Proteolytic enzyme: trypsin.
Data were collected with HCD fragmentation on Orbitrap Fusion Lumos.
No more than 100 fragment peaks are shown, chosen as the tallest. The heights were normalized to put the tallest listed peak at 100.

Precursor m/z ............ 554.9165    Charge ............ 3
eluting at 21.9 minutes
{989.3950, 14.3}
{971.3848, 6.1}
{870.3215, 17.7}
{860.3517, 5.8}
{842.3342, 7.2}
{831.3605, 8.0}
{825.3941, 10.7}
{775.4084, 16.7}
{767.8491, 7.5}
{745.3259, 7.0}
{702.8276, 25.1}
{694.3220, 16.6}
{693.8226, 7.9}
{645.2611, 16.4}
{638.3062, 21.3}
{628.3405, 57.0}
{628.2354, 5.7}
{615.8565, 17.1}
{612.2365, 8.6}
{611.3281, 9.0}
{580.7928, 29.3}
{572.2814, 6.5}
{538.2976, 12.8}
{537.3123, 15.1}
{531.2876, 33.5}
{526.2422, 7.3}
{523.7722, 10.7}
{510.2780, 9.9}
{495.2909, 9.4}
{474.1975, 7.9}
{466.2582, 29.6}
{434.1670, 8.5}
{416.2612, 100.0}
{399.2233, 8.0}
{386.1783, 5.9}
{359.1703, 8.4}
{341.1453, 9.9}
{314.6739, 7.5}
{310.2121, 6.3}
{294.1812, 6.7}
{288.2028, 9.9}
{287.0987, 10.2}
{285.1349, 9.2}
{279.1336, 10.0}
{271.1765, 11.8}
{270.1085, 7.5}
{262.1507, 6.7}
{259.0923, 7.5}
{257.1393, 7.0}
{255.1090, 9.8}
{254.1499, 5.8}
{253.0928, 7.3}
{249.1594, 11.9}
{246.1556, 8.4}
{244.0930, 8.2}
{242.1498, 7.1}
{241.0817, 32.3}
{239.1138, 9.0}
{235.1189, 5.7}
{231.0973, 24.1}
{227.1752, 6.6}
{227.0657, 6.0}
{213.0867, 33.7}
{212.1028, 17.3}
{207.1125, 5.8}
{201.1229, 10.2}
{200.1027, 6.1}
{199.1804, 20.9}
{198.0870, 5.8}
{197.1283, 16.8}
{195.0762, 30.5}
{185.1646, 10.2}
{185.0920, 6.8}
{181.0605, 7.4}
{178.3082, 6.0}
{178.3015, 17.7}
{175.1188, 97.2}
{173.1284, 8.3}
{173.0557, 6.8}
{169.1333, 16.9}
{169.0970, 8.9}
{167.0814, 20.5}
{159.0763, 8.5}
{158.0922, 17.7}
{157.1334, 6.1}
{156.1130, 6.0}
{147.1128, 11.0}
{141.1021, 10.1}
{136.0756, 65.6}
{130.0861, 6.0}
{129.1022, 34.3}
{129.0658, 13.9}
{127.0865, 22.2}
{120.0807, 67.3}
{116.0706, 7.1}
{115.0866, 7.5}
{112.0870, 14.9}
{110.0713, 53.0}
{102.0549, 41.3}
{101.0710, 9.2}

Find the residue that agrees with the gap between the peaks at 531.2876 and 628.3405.
Subtraction gives 97.0529, which matches the residue mass of proline (P) (97.0528).

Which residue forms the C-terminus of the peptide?
It is arginine (R).

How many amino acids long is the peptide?
It contains 14 residues.

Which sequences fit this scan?
EEEDNDRFPDGALR - 0.99

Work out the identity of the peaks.
y4+ (416.2612) | y1+ (175.1188) | imm. F (120.0807) | y6+ (628.3405) | a1+ (102.0549) | int. PD (213.0867) | y5+ (531.2876) | b2-H2O+ (241.0817) | y8++ (466.2582) | y10++ (580.7928) | y12++ (702.8276) | a2+ (231.0973) | y11++ (638.3062) | y1-NH3+ (158.0922) | b7-H2O+ (870.3215) | y7+ (775.4084) | imm. R-NH3 (112.0870) | int. GA (129.0658) | y2-NH3+ (271.1765) | y9++ (523.7722) | int. PDGA (341.1453) | y2+ (288.2028) | int. GA-CO (101.0710) | int. DGA (244.0930) | y12-H2O++ (693.8226) | int. PDG (270.1085) | y6++ (314.6739) | b2+ (259.0923) | int. GAL (242.1498) | y5-H2O++ (257.1393) | int. DG (173.0557) | int. PD-CO (185.0920) | y10-NH3++ (572.2814) | int. NDR (386.1783)